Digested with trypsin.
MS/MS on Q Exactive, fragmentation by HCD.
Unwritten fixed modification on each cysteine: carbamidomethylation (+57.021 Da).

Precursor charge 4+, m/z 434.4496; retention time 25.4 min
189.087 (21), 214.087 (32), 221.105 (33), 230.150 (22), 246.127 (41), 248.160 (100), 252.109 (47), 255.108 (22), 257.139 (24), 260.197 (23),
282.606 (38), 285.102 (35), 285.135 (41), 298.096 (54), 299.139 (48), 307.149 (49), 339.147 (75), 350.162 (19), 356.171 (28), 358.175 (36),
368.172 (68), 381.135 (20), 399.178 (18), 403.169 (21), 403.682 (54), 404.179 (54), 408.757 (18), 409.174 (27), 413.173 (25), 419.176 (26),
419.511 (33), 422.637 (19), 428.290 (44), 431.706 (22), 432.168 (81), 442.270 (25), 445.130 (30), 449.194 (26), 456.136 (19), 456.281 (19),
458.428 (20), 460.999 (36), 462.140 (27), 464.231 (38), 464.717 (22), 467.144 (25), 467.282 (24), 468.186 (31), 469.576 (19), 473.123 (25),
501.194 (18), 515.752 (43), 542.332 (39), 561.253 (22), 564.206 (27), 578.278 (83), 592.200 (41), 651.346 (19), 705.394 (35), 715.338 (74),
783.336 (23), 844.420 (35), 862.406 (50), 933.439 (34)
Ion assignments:
  230.150 y2-H2O
  248.160 y2
  356.171 internal-AFH
  358.175 y6²⁺
  368.172 b3-CH4SO
  399.178 internal-FHN
  404.179 a3
  431.706 y7²⁺
  432.168 b3
  445.130 internal-M(+15.99)HC
  464.231 y4
  468.186 internal-HNSE
  515.752 y9²⁺
  561.253 y5-NH3
  564.206 a4
  578.278 y5
  592.200 b4
  715.338 y6
  862.406 y7
  933.439 y8
Candidate peptides: {"FM(+15.99)HCLPAFHNSETK": "confident"}
Mods: oxidation on M2 | Elemental formula: C76H111N21O22S2 | Cleavages seen: 9 of 13 | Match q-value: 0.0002